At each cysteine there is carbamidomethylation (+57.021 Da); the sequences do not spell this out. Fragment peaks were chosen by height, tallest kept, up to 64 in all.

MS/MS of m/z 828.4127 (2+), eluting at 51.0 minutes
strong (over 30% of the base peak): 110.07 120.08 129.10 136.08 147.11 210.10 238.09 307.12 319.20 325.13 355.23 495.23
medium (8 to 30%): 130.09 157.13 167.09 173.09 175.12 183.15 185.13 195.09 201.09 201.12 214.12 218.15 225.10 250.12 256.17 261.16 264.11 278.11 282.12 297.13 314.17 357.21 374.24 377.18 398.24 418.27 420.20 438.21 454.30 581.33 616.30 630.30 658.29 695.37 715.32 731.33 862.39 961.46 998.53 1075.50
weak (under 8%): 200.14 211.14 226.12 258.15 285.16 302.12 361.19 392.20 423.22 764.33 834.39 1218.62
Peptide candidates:
  (+43.01)-GHSLGYGFVNYVTAK - very strong, 99%
Chemical formula: C76H110N20O22; Monoisotopic mass: 1654.8104 Da; Explained intensity: 74%; Species: Homo sapiens; Observed mass: 1654.811 Da; Stretches of unproven order: G1-H2
Fragment assignments:
* 110.07 = imm. H
* 120.08 = imm. F
* 129.10 = y1-H2O
* 130.09 = y1-NH3
* 136.08 = imm. Y
* 147.11 = y1
* 173.09 = int TA
* 200.14 = y2-H2O
* 201.12 = y2-NH3
* 210.10 = a2
* 214.12 = int VN
* 218.15 = y2
* 225.10 = int HS
* 238.09 = b2
* 250.12 = int NY-CO
* 258.15 = int SLG
* 278.11 = int NY
* 297.13 = a3
* 307.12 = b3-H2O
* 319.20 = y3
* 325.13 = b3
* 361.19 = int FVN
* 377.18 = int VNY
* 418.27 = y4
* 420.20 = b4-H2O
* 438.21 = b4
* 495.23 = b5
* 581.33 = y5
* 630.30 = a6
* 658.29 = b6
* 695.37 = y6
* 715.32 = b7
* 834.39 = a8
* 862.39 = b8
* 961.46 = b9
* 998.53 = y9
* 1075.50 = b10
* 1218.62 = y11

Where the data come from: Origin (species): Homo sapiens. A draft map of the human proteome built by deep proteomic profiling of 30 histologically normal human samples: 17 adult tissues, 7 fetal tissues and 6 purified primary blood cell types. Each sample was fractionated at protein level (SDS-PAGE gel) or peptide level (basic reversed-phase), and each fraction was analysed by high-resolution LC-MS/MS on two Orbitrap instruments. Sample details: clinical group: histologically normal; time: adult; material: CD4+ T cells; extract: basic reversed-phase peptide fractionation; method: basic reversed-phase fractionation, LTQ Orbitrap Velos; fraction: 14. Fragmentation used: HCD.